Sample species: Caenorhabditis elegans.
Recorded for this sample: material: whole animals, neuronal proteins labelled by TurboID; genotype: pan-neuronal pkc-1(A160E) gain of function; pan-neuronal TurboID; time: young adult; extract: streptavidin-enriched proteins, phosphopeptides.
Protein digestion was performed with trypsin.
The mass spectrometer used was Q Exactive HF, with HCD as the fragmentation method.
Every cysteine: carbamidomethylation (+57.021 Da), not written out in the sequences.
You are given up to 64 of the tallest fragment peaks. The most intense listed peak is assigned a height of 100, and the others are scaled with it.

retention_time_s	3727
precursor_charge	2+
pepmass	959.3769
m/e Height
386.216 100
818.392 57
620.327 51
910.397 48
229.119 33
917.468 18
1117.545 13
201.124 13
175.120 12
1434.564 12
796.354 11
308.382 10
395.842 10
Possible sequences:
1) VEDDEDEAVES[+79.9663]PHPNR (high, 90%)
Mods: phosphorylation on S11 | Elemental formula: C74H113N22O36P | Bonds covered: 4 of 15 | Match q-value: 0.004 | Source protein: MFS domain-containing protein (mct-4, H2L0E6) | Protein positions: 277-292 | Species: Caenorhabditis elegans | Neutral mass: 1916.739 Da
Fragment ions: 386.22 [y(3)]; 818.39 [y(7)-H3PO4]; 620.33 [y(5)]; 910.40 [prec-H3PO4++]; 229.12 [b(2)]; 917.47 [y(8)-H3PO4]; 1117.55 [y(10)-H3PO4]; 201.12 [a(2)]; 175.12 [y(1)]; 1434.56 [b(13)-H3PO4]